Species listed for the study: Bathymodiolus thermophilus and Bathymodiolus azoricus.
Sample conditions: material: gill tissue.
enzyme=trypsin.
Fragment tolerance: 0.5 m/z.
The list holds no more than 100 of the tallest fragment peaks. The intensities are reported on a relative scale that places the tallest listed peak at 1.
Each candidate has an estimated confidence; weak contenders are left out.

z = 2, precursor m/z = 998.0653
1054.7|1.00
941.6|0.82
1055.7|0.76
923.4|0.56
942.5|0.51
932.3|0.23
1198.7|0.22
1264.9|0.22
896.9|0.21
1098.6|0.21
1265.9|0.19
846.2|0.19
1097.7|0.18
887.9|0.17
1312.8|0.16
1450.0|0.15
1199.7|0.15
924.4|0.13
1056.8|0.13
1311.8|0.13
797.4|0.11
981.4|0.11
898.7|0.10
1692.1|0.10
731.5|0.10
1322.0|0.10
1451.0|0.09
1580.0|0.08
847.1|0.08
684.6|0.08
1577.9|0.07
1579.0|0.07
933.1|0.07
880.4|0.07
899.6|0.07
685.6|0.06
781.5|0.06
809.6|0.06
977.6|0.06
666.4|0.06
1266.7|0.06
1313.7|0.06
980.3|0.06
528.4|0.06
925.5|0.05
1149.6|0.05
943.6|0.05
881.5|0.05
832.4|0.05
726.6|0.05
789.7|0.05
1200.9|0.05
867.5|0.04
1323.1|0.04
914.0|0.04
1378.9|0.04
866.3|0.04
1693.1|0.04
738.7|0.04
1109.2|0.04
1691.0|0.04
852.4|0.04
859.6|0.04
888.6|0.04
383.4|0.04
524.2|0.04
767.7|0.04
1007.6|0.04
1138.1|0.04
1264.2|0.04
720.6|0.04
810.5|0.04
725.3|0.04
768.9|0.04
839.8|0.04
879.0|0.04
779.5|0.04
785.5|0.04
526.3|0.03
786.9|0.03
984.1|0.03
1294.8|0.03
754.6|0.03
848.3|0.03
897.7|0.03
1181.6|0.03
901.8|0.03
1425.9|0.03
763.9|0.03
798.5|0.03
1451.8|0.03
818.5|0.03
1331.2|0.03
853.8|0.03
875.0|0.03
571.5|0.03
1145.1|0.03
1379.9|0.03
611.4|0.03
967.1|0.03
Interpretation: ASGIELIITRPLGGAQLTAN
Posterior probability: 0.99
Other possibilities: n/a
Modifications: none
Calculated monoisotopic mass: 1994.1160 Da
Mass error: +0.0 ppm
Bonds covered: 12 of 19
Observed mass: 1994.116 Da
Order not shown by the fragments: A1-L6, P11-L12, T18-A19
Explained peaks: y8 = 731.5; y10 = 941.6; y11 = 1097.7; y12 = 1198.7; y13 = 1311.8; b6 = 571.5; b7 = 684.6; b8 = 797.4; b9 = 898.7; b10 = 1054.7; b12 = 1264.9; b13 = 1322.0; b14 = 1378.9; b15 = 1450.0; b16 = 1577.9; b17 = 1691.0; b17(2+) = 846.2; b19(2+) = 932.3; y5-H2O = 528.4; y13-NH3 = 1294.8; b7-H2O = 666.4; b8-H2O = 779.5; b8 iso1 = 798.5; b9 iso1 = 899.6; y10 iso1 = 942.5; b10 iso1 = 1055.7; y12 iso1 = 1199.7; b12 iso1 = 1265.9; b13 iso1 = 1323.1; b14 iso1 = 1379.9; b15 iso1 = 1451.0; b16 iso1 = 1579.0